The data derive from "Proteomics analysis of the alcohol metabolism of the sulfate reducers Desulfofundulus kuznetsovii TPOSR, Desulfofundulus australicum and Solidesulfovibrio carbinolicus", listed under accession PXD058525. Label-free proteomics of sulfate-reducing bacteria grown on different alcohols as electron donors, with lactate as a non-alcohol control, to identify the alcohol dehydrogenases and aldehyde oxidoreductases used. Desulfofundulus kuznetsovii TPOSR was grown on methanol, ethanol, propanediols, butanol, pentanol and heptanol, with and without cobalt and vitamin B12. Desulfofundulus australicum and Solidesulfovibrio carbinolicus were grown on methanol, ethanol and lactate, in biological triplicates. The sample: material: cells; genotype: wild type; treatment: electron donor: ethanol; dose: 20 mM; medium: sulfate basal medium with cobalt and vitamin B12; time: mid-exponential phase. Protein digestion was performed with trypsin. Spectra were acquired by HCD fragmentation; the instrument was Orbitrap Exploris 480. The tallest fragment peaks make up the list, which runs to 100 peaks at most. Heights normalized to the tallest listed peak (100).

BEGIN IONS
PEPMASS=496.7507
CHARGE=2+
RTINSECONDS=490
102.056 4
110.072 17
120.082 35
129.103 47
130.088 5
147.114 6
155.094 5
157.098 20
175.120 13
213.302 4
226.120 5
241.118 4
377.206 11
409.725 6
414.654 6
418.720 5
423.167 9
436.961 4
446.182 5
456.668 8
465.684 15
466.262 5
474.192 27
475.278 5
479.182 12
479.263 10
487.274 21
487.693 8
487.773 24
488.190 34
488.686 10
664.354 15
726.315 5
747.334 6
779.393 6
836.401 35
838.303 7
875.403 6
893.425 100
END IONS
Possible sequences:
  VGGDSSLTEK (prob. 0.99)
Modifications: none
Chemical formula: C40H69N11O18
Precursor mass error: +4.7 ppm
Measured neutral mass: 991.487 Da
Residues whose order the peaks leave open: G3-D4, S5-L7, T8-E9
Peaks accounted for:
102.056  immonium E
129.103  a2+
130.088  y1-NH3+
147.114  y1+
157.098  b2+
377.206  y3+
664.354  y6+
836.401  y8+
875.403  y9-H2O+
893.425  y9+